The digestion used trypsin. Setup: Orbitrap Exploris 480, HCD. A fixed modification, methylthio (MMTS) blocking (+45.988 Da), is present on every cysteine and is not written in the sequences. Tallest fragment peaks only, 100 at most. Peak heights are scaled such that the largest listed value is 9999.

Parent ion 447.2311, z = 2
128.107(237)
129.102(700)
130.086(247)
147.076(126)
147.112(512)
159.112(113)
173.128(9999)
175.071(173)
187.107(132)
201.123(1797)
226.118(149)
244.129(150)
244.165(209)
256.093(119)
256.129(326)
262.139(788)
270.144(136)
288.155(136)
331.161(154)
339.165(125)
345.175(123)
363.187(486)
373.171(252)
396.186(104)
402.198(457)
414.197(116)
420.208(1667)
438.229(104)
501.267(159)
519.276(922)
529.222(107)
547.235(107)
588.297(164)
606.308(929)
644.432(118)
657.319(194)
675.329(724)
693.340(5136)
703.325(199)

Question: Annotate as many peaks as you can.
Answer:
y1 147.112
y2 262.139
y3 363.187
y4 420.208
y5 519.276
y6 606.308
y7 693.340
b2 201.123
b3 288.155
y1-H2O 129.102
y1-NH3 130.086
y2-H2O 244.129
y3-H2O 345.175
y4-H2O 402.198
y5-H2O 501.267
y6-H2O 588.297
y7-H2O 675.329
b3-H2O 270.144
a2 173.128
precursor-H2O(2+) 438.229
int. SS-CO 147.076
int. SV-CO 159.112
int. SS 175.071
int. SV 187.107
int. SSVG 331.161
int. VGTD 373.171

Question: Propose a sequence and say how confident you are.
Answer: SLSSVGTDK (0.99)